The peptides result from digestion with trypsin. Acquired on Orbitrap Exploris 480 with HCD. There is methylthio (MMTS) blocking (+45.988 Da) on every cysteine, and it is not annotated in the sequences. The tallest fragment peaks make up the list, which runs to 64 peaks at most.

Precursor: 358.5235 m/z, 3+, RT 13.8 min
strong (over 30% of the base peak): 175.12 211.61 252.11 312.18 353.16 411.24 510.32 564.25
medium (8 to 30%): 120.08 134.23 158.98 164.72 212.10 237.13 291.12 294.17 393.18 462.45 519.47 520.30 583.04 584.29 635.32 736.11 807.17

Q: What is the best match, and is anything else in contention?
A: HNTPNVVHR
Confidence: confident, 99%

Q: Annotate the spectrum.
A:
175.12 → y1
212.10 → PN internal
237.13 → VH internal
252.11 → b2
294.17 → y2-H2O
312.18 → y2
353.16 → b3
411.24 → y3
510.32 → y4
564.25 → b5

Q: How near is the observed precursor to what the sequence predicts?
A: The calculated m/z comes out at 358.5248, for an error of -3.7 ppm.

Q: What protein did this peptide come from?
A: NTF2 domain-containing protein (AXG93_1593s1500, A0A176WNK1), residues 31 to 39.

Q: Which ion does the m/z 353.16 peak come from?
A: The signal at m/z 353.16 is annotated b3: the first 3 residues (HNT), charge 1+.

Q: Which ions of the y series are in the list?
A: y1, y2, y3 and y4.